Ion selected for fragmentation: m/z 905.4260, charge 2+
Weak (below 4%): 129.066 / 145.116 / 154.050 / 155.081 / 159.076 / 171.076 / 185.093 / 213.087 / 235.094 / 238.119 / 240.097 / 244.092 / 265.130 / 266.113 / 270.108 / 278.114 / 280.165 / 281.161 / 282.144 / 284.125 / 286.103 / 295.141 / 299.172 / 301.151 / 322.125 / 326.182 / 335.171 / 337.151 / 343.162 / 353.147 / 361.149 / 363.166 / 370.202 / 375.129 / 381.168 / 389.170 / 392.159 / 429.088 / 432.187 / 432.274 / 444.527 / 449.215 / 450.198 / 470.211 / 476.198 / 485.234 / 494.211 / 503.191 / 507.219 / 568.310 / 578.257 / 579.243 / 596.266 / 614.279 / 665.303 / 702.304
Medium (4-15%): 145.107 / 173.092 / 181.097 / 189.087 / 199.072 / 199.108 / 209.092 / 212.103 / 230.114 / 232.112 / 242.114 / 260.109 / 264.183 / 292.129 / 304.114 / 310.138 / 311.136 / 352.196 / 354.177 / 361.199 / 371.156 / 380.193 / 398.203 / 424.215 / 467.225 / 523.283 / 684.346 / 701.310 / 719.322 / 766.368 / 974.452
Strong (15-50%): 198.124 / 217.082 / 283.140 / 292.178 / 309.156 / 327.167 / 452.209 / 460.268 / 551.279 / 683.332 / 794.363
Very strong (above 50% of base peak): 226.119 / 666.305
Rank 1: [+144.1021]-FC[+57.0215]VDQPTVPQTASES (0.99)
Molecular formula: C74[13C]3H120N19[15N]O28S
Share of listed intensity explained: 54%
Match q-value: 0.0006
Fragment assignments:
- y2-18, 217.082
- y2, 235.094
- a1, 264.183
- int. QTA-18, 283.140
- b1, 292.178
- int. QTA, 301.151
- y3-18, 304.114
- int. QPT-18, 309.156
- y3, 322.125
- int. QPT, 327.167
- int. VDQ, 343.162
- int. TASE, 389.170
- int. PQTA, 398.203
- a2, 424.215
- b2, 452.209
- y5-18, 476.198
- int. PQTAS, 485.234
- y5, 494.211
- int. C[+57.0215]VDQ, 503.191
- a3, 523.283
- b3, 551.279
- int. PQTASE, 614.279
- b4, 666.305
- y7-18, 701.310
- y7, 719.322
- a5, 766.368
- b5, 794.363
- b7-18, 974.452

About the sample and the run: The sample material stems from Homo sapiens. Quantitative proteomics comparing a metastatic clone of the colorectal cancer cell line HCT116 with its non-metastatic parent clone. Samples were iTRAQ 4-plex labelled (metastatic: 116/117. Conditions of this sample: strain: HCT116; material: cells; health: colorectal cancer; itraq mix: metastatic clone (116, 117) vs non-metastatic parent clone (114, 115). The sample was digested using trypsin. Run on LTQ Orbitrap Velos.